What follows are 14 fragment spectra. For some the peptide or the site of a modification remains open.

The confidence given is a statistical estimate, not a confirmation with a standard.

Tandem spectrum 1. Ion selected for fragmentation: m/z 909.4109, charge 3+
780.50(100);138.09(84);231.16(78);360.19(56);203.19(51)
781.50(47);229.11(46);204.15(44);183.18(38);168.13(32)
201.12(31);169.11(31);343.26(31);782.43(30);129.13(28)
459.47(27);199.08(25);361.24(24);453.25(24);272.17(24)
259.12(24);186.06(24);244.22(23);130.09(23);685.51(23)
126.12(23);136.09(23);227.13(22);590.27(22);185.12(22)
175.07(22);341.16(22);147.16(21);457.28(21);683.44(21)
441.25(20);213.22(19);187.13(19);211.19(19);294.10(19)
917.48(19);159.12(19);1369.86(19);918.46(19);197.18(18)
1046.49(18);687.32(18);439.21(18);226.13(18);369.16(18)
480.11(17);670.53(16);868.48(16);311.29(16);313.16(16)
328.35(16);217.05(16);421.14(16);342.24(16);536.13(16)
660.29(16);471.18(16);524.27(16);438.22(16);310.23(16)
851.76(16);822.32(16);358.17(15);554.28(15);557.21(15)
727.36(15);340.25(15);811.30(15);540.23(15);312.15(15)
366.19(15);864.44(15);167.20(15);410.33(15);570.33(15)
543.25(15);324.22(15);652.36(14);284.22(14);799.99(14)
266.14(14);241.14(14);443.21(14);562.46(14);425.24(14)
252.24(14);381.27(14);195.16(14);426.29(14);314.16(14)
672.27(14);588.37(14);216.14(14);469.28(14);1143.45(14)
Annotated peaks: none made
Matches: no peptide assigned
Observed mass: 2725.211 Da

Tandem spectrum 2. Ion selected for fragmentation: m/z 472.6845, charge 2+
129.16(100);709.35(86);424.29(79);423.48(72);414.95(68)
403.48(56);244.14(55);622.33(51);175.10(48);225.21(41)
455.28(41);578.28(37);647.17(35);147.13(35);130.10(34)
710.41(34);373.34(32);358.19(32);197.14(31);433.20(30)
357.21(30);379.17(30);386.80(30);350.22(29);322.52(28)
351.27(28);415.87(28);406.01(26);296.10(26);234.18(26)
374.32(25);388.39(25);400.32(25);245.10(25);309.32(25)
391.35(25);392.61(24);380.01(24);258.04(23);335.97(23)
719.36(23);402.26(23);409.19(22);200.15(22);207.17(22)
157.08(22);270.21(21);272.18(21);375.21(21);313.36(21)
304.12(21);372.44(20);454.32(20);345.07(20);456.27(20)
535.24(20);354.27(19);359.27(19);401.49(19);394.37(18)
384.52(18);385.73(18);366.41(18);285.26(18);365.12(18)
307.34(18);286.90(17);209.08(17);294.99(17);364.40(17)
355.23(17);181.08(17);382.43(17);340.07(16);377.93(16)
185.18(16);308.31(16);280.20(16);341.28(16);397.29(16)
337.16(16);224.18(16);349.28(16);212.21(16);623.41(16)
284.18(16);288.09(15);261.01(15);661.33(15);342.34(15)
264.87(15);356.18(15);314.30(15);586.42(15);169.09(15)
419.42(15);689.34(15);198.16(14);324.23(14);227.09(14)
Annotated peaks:
175.10: y1 +R
225.21: b2 +HS
622.33: y6-H3PO4
709.35: y7-H3PO4
207.17: b2-H2O
197.14: a2
423.48: p-H3PO4 2+
623.41: y6-H3PO4 isotope
710.41: y7-H3PO4 isotope
Matches:
  HSS(+79.97)FSGSR - 0.60
  HSSFS(+79.97)GSR - 0.20
  HSSFSGS(+79.97)R - 0.10
  HS(+79.97)SFSGSR - 0.10
The fragments leave the site open.
Protein: Zinc finger CCCH domain-containing protein 18 (Zc3h18, Q0P678) | Observed mass: 943.354 Da

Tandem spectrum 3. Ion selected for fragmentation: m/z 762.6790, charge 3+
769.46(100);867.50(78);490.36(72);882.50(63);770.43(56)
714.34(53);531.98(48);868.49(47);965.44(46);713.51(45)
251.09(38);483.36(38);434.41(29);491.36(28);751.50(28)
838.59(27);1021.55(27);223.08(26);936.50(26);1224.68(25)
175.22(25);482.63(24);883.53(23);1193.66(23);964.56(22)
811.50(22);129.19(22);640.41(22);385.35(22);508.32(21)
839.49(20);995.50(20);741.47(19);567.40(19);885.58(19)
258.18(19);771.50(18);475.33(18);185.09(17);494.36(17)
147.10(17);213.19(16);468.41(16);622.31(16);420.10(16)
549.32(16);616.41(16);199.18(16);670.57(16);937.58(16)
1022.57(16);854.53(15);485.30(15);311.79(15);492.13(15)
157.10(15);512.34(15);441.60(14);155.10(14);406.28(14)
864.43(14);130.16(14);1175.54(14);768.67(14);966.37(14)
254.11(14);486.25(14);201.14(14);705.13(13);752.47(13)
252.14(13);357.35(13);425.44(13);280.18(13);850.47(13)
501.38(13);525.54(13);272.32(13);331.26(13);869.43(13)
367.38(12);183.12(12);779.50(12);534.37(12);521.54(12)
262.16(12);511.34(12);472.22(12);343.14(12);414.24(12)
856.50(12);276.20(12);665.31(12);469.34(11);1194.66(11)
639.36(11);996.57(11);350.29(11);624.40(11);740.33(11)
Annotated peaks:
175.22: y1 +R
262.16: y2 +S
490.36: y4 +PM
714.34: y6 +GS(+79.97)
811.50: y7 +P
965.44: y9 +PG
531.98: y10 2+ +P
251.09: b2 +HI
213.19: b4 2+ +SS
512.34: b5 +S
640.41: b6 +Q
769.46: b7 +E
385.35: b7 2+
882.50: b8 +L
1224.68: b12
639.36: y5-H2O
616.41: y6-H3PO4
713.51: y7-H3PO4
867.50: y9-H3PO4
964.56: y10-H3PO4
1021.55: y11-H3PO4
1193.66: y13-H3PO4
494.36: b5-H2O
741.47: a7
854.53: a8
491.36: y4 isotope
770.43: b7 isotope
883.53: b8 isotope
966.37: y9 isotope
1022.57: y11-H3PO4 isotope
1194.66: y13-H3PO4 isotope
Matches:
  HISSSQELLGDGPPGPGS(+79.97)PMSR - 0.98
Protein: Caskin-1 (Caskin1, Q6P9K8) | Observed mass: 2285.015 Da

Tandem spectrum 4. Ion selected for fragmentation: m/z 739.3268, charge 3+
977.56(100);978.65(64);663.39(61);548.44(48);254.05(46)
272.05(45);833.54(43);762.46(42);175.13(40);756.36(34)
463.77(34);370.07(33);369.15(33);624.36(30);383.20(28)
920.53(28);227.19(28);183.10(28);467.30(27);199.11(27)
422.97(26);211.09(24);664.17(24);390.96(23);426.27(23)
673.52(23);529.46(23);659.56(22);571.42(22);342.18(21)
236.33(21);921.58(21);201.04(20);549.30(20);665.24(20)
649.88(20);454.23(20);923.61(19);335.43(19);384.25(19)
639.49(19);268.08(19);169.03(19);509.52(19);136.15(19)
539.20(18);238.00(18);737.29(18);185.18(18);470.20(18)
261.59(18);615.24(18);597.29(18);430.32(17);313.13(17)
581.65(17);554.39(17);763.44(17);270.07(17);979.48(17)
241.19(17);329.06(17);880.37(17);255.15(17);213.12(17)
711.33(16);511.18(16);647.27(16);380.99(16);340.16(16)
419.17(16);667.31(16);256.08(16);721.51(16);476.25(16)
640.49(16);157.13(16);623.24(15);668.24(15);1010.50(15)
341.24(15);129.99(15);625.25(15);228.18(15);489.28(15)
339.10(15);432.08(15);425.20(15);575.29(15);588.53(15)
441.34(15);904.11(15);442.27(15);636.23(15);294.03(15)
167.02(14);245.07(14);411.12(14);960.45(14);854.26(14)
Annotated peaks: none made
Matches: no peptide assigned
Observed mass: 2214.959 Da

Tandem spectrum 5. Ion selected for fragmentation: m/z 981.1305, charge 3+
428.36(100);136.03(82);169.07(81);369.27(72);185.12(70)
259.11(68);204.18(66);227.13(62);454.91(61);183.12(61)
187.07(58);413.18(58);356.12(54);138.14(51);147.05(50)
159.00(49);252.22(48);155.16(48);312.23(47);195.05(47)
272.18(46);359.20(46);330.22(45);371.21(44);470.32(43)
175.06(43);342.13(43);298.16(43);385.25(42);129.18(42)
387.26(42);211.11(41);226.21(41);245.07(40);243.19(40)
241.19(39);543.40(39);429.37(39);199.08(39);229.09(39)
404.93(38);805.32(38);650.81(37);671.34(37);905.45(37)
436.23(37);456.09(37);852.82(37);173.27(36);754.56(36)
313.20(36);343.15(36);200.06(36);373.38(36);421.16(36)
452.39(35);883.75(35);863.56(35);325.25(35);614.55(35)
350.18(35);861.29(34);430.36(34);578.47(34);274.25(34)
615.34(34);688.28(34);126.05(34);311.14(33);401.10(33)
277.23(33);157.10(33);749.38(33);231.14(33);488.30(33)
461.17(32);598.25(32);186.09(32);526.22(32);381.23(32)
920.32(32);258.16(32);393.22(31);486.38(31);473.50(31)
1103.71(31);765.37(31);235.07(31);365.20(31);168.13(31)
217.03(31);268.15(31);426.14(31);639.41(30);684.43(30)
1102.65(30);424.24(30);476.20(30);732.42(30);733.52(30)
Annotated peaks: none made
Matches: no peptide assigned
Observed mass: 2940.370 Da

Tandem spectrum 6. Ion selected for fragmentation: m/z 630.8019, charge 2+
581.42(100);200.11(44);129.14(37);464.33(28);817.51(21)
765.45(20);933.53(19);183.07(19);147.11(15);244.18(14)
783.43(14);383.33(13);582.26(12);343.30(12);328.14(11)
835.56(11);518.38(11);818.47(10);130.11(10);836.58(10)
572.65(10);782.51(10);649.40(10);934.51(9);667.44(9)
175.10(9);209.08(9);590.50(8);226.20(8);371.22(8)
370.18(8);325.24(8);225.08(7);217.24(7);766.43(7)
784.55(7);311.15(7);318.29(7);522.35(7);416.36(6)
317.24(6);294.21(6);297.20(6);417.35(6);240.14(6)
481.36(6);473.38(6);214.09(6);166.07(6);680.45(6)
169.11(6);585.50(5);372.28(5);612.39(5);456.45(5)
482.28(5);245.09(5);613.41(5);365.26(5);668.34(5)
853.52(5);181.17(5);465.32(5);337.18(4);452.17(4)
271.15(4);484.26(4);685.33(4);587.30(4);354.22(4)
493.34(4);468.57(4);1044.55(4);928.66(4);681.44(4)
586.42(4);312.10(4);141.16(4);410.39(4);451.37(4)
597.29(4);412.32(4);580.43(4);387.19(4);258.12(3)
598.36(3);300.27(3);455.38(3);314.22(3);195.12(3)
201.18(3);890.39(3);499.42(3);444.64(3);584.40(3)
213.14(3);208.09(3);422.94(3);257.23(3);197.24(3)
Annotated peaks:
147.11: y1 +K
343.30: y3 +PV
597.29: y5 +SS(+79.97)
765.45: y7 +PA
383.33: y7 2+
933.53: y9 +PA
200.11: b2 +AQ
328.14: b3 +Q
129.14: y1-H2O
325.24: y3-H2O
412.32: y4-H3PO4
499.42: y5-H3PO4
667.44: y7-H3PO4
835.56: y9-H3PO4
1044.55: y10-NH3
183.07: b2-NH3
311.15: b3-NH3
300.27: a3
581.42: p-H3PO4 2+
766.43: y7 isotope
934.51: y9 isotope
Matches:
  AQQPAPASS(+79.97)PVK - 0.85
  AQQPAPAS(+79.97)SPVK - 0.15
The fragments leave the site open.
Protein: Myocardin-related transcription factor A (Mrtfa, Q8K4J6) | Observed mass: 1259.589 Da

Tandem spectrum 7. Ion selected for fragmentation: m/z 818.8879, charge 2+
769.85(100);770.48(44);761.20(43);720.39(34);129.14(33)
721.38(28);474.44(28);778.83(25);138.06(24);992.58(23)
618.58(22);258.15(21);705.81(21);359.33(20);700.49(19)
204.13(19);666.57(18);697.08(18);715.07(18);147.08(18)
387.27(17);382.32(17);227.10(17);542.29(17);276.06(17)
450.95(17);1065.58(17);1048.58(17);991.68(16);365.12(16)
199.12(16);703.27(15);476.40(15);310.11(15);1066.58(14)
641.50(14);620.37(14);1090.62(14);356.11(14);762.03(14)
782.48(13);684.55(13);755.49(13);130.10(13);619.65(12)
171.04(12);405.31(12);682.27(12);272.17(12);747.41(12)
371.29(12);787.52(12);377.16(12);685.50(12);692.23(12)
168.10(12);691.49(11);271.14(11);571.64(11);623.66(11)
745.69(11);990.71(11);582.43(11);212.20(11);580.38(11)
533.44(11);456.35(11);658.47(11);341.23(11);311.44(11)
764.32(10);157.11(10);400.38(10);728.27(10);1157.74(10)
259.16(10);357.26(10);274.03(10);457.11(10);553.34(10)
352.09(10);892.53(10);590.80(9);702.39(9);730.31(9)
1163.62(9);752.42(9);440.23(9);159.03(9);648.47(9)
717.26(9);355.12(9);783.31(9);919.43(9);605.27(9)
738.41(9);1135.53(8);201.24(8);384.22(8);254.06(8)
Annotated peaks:
147.08: y1 +K
276.06: y2 +E
377.16: y3 +T
474.44: y4 +P
700.49: y6 +PE
400.38: b3 +RRS
1163.62: b10
382.32: b3-H2O
752.42: b7-H2O
919.43: b8-H2O
1065.58: b10-H3PO4
129.14: a1
769.85: p-H3PO4 2+
Matches:
  RRSPSVSS(+79.97)PEPTEK - 0.35
  RRSPSVS(+79.97)SPEPTEK - 0.35
  RRS(+79.97)PSVSSPEPTEK - 0.25
  RRSPS(+79.97)VSSPEPTEK - 0.05
The fragments leave the site open.
Protein: Serine/arginine repetitive matrix protein 2 (Srrm2, Q8BTI8) | Observed mass: 1635.761 Da

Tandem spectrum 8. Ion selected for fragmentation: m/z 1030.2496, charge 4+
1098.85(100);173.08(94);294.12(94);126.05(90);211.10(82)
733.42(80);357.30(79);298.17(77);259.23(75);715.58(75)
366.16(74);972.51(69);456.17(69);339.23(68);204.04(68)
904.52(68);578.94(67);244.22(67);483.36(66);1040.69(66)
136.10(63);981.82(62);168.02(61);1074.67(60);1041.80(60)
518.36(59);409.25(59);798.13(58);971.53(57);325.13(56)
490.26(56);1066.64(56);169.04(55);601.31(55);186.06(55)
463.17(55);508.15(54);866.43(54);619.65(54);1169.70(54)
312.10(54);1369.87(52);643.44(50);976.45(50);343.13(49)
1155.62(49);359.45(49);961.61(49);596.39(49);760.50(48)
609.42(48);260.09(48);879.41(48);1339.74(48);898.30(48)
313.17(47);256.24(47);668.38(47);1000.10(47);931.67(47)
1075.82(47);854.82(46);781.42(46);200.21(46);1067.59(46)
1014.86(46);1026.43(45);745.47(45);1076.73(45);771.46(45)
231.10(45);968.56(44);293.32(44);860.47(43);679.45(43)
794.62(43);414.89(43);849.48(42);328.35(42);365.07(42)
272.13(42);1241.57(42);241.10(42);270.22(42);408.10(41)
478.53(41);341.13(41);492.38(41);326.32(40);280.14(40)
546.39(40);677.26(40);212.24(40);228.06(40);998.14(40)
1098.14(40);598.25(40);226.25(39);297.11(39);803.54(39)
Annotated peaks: none made
Matches: not identified
Observed mass: 4116.969 Da

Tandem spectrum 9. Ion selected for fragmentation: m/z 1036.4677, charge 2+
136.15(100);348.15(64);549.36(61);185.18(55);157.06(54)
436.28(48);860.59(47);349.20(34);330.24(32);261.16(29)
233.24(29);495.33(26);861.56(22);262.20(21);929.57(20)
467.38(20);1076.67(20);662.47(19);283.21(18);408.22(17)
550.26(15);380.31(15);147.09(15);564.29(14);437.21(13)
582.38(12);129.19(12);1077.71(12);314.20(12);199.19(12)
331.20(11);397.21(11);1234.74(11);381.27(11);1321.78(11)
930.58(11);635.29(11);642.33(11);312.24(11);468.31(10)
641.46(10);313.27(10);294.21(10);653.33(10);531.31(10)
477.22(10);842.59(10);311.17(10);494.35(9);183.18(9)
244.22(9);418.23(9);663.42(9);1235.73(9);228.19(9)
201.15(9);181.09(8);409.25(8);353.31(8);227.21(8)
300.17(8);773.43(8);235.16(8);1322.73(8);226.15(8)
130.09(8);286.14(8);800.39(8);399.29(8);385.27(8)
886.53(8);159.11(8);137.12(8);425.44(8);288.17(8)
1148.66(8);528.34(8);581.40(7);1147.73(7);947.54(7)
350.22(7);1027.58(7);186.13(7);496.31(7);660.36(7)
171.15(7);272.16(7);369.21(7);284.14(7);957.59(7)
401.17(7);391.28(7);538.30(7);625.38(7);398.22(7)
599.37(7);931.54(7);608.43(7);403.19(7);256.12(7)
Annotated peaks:
147.09: y1 +K
262.20: y2 +D
436.28: y4 +SS
549.36: y5 +L
662.47: y6 +I
860.59: y8 +PT
185.18: b2 +SP
348.15: b3 +Y
495.33: b4 +F
582.38: b5 +S
653.33: b6 +A
129.19: y1-H2O
244.22: y2-H2O
418.23: y4-H2O
531.31: y5-H2O
929.57: y9-H3PO4
1076.67: y10-H3PO4
1147.73: y11-H3PO4
1234.74: y12-H3PO4
1321.78: y13-H3PO4
330.24: b3-H2O
477.22: b4-H2O
564.29: b5-H2O
635.29: b6-H2O
157.06: a2
467.38: a4
625.38: a6
136.15: immonium Y
437.21: y4 isotope
496.31: b4 isotope
550.26: y5 isotope
663.42: y6 isotope
861.56: y8 isotope
930.58: y9-H3PO4 isotope
1077.71: y10-H3PO4 isotope
1235.73: y12-H3PO4 isotope
1322.73: y13-H3PO4 isotope
Matches:
  SPYFSASSAFS(+79.97)PTILSSDK - 0.75
  SPYFSASS(+79.97)AFSPTILSSDK - 0.20
  SPYFSAS(+79.97)SAFSPTILSSDK - 0.05
The fragments leave the site open.
Protein: Kinesin-like protein KIF21A (Kif21a, Q9QXL2) | Observed mass: 2070.921 Da

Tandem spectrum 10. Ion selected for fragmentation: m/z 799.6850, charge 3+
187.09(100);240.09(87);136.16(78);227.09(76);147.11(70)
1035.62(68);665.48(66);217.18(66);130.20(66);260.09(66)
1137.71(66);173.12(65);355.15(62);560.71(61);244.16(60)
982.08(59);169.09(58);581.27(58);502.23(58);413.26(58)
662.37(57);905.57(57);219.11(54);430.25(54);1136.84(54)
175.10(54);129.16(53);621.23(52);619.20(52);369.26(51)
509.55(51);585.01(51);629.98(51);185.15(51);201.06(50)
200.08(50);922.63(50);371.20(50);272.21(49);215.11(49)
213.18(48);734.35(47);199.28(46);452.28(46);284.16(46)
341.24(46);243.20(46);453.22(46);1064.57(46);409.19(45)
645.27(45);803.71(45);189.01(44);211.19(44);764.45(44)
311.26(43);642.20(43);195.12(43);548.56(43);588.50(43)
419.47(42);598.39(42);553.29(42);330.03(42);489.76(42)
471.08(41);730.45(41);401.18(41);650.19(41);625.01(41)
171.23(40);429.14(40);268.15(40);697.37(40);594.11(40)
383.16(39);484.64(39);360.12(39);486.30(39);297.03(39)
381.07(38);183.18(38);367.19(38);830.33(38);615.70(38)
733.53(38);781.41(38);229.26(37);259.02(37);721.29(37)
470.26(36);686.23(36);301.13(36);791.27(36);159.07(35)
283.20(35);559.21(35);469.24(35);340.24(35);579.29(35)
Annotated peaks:
147.11: y1 +K
260.09: y2 +L
502.23: y4 +LE
665.48: y5 +Y
922.63: y7 +QE
1035.62: y8 +L
1136.84: y9 +T
430.25: b3 +S(+79.97)M(+15.99)D
136.16: immonium Y
Matches:
  S(+79.97)M(+15.99)DSSDLSDGAVTLQEYLELK - 0.70
  SM(+15.99)DSS(+79.97)DLSDGAVTLQEYLELK - 0.10
  SM(+15.99)DS(+79.97)SDLSDGAVTLQEYLELK - 0.10
The fragments leave the site open.
Protein: ARF GTPase-activating protein GIT1 (Git1, Q68FF6) | Observed mass: 2396.033 Da

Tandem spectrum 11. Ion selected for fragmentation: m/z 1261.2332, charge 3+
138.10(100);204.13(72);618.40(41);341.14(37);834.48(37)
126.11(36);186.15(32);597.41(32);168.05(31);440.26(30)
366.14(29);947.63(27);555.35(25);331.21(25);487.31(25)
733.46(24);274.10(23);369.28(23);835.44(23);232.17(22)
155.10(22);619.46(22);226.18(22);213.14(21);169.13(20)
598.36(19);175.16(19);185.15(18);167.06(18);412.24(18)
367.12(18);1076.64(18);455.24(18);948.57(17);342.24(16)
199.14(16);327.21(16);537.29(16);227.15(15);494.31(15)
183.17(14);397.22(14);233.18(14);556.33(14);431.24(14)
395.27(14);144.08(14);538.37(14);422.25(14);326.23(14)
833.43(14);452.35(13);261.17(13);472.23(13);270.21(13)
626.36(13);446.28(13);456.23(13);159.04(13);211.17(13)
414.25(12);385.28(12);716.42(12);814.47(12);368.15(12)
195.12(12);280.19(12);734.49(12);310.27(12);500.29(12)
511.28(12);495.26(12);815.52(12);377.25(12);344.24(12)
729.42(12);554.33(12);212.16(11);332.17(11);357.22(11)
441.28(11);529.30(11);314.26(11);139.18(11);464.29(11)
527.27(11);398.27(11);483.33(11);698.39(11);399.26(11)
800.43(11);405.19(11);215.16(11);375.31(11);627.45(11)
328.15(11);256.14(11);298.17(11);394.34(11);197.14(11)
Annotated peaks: none made
Matches: not identified
Observed mass: 3780.678 Da

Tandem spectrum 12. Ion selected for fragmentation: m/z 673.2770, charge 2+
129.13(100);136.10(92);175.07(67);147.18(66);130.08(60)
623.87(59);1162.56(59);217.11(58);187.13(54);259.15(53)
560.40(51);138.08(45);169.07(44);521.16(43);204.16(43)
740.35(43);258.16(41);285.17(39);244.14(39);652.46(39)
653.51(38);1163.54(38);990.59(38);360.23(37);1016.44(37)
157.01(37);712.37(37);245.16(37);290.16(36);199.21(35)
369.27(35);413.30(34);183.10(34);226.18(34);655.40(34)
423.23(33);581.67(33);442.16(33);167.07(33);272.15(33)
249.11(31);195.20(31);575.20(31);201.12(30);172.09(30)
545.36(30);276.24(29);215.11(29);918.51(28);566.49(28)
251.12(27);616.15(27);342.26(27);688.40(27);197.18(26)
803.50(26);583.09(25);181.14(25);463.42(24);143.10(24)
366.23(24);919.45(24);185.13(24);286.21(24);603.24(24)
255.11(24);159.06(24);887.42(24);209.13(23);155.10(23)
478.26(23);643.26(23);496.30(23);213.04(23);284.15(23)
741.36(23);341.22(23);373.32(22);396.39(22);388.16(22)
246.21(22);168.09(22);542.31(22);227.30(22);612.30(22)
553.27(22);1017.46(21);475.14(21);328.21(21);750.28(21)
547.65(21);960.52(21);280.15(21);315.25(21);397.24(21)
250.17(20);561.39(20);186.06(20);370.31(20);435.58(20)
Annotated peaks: none made
Matches: unidentified
Observed mass: 1344.539 Da

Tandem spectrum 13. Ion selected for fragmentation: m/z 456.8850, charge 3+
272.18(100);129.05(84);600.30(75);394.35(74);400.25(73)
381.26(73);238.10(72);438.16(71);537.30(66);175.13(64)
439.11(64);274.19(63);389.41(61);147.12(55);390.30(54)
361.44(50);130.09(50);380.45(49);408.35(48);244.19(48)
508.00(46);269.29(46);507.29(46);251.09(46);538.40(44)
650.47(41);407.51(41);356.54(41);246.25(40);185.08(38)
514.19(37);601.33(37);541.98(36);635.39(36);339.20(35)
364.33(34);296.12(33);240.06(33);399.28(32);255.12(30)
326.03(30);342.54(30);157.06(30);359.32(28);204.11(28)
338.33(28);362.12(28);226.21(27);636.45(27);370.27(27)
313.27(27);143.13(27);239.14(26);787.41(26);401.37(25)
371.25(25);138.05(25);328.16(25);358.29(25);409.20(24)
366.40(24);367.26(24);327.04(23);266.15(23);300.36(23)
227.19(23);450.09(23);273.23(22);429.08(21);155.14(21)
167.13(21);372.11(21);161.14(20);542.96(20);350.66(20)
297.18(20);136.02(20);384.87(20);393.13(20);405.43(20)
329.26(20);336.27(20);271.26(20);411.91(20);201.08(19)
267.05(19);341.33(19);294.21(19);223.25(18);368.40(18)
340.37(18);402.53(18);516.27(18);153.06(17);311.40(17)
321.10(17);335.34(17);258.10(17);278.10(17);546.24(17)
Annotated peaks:
175.13: y1 +R
272.18: y2 +P
400.25: y3 +K
537.30: y4 +H
650.47: y5 +L
326.03: y5 2+
787.41: y6 +H
507.29: y8 2+ +PE
258.10: b3-H3PO4
311.40: b6-H3PO4 2+
161.14: a2
328.16: a3
394.35: y6 2+ or y9 3+
401.37: y3 isotope
Matches:
  STS(+79.97)PEHLHKPR - 0.75
  S(+79.97)TSPEHLHKPR - 0.20
The fragments leave the site open.
Protein: Coiled-coil domain-containing protein 85A (Ccdc85a, Q5SP85) | Observed mass: 1367.633 Da

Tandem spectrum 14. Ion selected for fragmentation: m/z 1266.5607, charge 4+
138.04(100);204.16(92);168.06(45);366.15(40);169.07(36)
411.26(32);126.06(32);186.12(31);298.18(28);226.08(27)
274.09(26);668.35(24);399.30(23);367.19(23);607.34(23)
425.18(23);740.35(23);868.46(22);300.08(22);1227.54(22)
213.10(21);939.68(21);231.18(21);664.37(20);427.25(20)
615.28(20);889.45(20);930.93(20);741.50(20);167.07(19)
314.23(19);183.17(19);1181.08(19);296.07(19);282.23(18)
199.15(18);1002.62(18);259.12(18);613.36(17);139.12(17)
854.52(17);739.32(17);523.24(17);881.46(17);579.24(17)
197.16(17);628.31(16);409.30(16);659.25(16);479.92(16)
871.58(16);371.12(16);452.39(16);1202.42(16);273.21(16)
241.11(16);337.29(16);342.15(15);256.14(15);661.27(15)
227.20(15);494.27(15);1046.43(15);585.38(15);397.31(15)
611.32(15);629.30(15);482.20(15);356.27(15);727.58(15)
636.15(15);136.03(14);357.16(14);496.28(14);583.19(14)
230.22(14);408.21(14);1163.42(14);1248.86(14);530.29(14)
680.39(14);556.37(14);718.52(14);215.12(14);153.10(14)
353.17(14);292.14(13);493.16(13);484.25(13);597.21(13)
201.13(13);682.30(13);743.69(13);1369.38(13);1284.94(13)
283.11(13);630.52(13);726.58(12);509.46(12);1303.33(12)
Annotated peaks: none made
Matches: unidentified
Observed mass: 5062.214 Da

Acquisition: The sample was prepared from Mus musculus. The instrument in this experiment was Orbitrap Fusion Lumos. Low-resolution MS/MS; allow 0.5 m/z on fragment masses.